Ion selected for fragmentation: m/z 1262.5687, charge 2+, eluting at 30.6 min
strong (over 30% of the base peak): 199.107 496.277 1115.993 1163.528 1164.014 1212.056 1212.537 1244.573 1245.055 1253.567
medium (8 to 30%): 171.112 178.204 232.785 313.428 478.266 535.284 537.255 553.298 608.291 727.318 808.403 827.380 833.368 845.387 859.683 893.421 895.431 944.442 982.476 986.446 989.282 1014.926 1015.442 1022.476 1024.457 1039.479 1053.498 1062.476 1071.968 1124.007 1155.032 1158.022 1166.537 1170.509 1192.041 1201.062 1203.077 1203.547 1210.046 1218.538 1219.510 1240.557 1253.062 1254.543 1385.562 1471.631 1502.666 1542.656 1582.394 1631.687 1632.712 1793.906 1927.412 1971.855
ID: TPPSLGPQDESC[Carbamidomethyl]TTASSSLAKDTSS (99%)
PTMs: carbamidomethylation on C12
Elemental formula: C101H166N28O45S
Calculated monoisotopic mass: 2523.1283 Da
Error: -2.1 ppm
Intensity explained: 56%
Bond coverage: 15 of 24
Order not shown by the fragments: P3-L5, P7-D9, S11-T14, S18-L19, K21-D22
Ions assigned: 171.112 [a2+]; 199.107 [b2+]; 478.266 [b5-H2O+]; 496.277 [b5+]; 535.284 [b6-H2O+]; 537.255 [y5+]; 553.298 [b6+]; 608.291 [y6+]; 808.403 [y8+]; 893.421 [b9+]; 895.431 [y9+]; 982.476 [y10+]; 1014.926 [y20++]; 1022.476 [b10+]; 1053.498 [y11+]; 1062.476 [y21-H2O++]; 1115.993 [b22++]; 1158.022 [b23-NH3++]; 1163.528 [y23++]; 1166.537 [b23++]; 1201.062 [b24-H2O++]; 1203.547 [y24-NH3++]; 1210.046 [b24++]; 1212.056 [y24++]; 1253.567 [p-H2O++]; 1471.631 [b14+]; 1502.666 [y15+]; 1542.656 [b15+]; 1631.687 [y16+]; 1971.855 [y19+]

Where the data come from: Experimental condition: run type: standard. MS2 fragmentation method: HCD. Sample: chemically synthesised peptides.